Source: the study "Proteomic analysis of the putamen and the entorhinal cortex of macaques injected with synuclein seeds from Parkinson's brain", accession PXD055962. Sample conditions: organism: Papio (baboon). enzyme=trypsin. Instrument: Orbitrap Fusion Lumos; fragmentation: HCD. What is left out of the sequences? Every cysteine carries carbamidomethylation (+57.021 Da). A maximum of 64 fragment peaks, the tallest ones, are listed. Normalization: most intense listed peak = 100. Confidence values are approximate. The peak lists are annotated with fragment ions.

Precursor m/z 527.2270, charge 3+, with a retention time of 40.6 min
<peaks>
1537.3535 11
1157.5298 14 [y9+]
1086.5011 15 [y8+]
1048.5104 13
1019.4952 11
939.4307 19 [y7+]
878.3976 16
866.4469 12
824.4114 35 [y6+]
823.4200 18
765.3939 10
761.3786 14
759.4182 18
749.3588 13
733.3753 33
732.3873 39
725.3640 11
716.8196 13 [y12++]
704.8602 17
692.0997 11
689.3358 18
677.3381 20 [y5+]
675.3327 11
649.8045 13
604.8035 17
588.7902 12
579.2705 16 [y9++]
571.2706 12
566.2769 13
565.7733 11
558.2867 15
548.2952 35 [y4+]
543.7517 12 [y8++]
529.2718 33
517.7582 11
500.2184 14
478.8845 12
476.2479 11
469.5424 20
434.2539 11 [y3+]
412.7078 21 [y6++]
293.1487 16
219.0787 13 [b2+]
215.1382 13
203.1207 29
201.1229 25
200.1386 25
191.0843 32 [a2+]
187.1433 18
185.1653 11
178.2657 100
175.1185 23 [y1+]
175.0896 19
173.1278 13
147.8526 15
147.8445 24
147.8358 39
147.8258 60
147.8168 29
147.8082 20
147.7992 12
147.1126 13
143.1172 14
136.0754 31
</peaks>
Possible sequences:
1) M(ox)AGM(ox)AFDFENMKR (99%)
Explained intensity: 22%
Cleavages seen: 10 of 12
Neutral mass: 1578.659 Da
Order not shown by the fragments: G3-M4, M11-K12